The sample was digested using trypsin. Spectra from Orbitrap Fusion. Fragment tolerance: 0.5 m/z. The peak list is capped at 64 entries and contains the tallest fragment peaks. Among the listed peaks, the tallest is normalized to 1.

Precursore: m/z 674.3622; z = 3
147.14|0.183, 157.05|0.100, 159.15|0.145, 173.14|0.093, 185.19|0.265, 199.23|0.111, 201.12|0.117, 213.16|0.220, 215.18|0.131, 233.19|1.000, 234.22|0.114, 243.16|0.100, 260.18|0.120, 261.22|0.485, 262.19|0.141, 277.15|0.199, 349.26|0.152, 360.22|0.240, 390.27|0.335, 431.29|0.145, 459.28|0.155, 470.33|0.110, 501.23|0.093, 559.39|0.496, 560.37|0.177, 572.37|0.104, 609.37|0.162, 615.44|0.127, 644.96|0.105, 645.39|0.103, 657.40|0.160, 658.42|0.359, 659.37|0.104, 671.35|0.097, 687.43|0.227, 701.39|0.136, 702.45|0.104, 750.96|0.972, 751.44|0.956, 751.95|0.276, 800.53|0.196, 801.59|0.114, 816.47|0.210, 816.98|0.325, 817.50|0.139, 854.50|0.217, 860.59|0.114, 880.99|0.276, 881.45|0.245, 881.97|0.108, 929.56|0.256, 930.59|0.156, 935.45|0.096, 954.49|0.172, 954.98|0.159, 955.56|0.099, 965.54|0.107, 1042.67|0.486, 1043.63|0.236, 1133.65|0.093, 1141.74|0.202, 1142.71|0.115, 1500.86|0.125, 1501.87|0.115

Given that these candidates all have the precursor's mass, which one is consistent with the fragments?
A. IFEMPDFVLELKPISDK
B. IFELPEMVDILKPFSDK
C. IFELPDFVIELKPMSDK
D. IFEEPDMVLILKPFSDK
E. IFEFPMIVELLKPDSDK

Answer: A
The b and y ions that match come to 18 for A, 9 for B, 8 for C, 10 for D and 9 for E.

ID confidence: high, 99%
Identified fragments: 147.14 (y(1)+) | 233.19 (a(2)+) | 243.16 (b(2)-H2O+) | 261.22 (b(2)+) | 262.19 (y(2)+) | 349.26 (y(3)+) | 390.27 (b(3)+) | 501.23 (y(13)+++) | 559.39 (y(5)+) | 560.37 (y(5)+ 13C) | 644.96 (y(11)++) | 687.43 (y(6)+) | 750.96 (y(13)++) | 800.53 (y(7)+) | 801.59 (y(7)+ 13C) | 816.47 (y(14)++) | 881.45 (y(15)++) | 929.56 (y(8)+) | 930.59 (y(8)+ 13C) | 954.49 (y(16)++) | 1042.67 (y(9)+) | 1043.63 (y(9)+ 13C) | 1141.74 (y(10)+) | 1142.71 (y(10)+ 13C) | 1500.86 (y(13)+) | 1501.87 (y(13)+ 13C)